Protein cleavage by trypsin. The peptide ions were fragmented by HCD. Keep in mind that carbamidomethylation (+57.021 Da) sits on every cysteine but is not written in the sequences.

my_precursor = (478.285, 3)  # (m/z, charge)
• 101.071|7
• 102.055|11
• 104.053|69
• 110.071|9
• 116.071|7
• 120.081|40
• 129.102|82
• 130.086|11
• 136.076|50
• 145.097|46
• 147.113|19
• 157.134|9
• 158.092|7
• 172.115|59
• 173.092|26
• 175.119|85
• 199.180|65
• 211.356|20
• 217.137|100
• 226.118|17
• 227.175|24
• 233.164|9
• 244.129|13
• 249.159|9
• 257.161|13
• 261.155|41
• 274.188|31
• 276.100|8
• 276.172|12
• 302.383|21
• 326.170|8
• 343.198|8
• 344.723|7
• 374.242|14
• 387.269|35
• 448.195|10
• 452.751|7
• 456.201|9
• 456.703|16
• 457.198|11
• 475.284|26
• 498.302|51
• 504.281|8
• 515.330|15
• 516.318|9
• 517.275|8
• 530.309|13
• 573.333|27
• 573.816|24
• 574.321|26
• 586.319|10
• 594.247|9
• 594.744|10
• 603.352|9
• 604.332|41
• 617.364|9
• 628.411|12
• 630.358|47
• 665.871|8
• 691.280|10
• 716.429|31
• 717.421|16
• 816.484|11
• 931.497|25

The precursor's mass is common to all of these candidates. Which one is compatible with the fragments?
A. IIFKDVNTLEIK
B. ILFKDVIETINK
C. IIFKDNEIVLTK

B; ILFKDVIETINK.

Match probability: 0.99
Annotated peaks: y1-H2O at 129.10 | a2 at 199.18 | y2 at 261.16 | y5 at 604.33 | F immonium at 120.08 | b6 at 716.43 | y4 at 475.28 | y8 at 931.50 | b2 at 227.18 | y1 at 147.11 | y6 at 717.42 | b3 at 374.24 | b9^2 at 530.31 | y2-NH3 at 244.13 | E immonium at 102.06 | y7 at 816.48 | y1-NH3 at 130.09 | y5-H2O at 586.32 | b5 at 617.36 | internal LFKD at 504.28 | internal KDV at 343.20